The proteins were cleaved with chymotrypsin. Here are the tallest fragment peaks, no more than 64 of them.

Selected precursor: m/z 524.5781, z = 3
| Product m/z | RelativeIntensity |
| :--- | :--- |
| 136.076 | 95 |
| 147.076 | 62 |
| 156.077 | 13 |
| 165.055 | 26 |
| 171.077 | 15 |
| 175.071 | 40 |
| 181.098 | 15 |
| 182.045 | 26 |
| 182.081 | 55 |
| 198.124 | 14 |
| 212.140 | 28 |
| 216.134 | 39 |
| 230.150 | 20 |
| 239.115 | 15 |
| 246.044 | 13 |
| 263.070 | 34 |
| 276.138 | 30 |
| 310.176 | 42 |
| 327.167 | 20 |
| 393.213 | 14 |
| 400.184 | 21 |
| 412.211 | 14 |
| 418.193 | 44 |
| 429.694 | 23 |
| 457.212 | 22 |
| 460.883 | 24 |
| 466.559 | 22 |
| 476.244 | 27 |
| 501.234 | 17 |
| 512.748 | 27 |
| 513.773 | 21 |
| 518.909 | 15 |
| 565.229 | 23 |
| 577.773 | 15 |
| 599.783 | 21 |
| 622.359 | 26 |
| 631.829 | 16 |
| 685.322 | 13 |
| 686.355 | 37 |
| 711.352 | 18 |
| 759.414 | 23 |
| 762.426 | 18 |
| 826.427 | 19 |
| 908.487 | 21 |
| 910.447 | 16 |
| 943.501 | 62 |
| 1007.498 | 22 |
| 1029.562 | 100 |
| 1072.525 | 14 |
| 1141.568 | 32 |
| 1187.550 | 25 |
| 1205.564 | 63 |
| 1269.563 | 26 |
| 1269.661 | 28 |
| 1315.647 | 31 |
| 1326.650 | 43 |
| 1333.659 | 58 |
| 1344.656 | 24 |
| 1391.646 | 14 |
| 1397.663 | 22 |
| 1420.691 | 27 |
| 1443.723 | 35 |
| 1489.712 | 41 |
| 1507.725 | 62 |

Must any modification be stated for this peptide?
Yes, record oxidation on M5 and oxidation on M11.

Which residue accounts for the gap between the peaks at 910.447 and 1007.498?
The residue mass of proline (P) is 97.053, which matches the gap of 97.051.

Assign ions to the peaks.
immonium Y (136.08), a2 (147.08), b2 (175.07), y1 (182.08), y2 (310.18), y3-64 (393.21), b4-18 (400.18), y6^2 (412.21), b4 (418.19), y3 (457.21), y11^3 (466.56), b5-64 (501.23), b5 (565.23), y9^2 (577.77), y5-64 (622.36), y5 (686.36), y6-64 (759.41), y7 (910.45), y8-64 (943.50), y8 (1007.50), y10-64 (1205.56), y10 (1269.56), b12-64 (1326.65), y11-64 (1333.66), y11 (1397.66), y12-64 (1420.69)

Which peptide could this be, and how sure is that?
1) SSKDM(ox)PSHTKM(ox)KY (99%)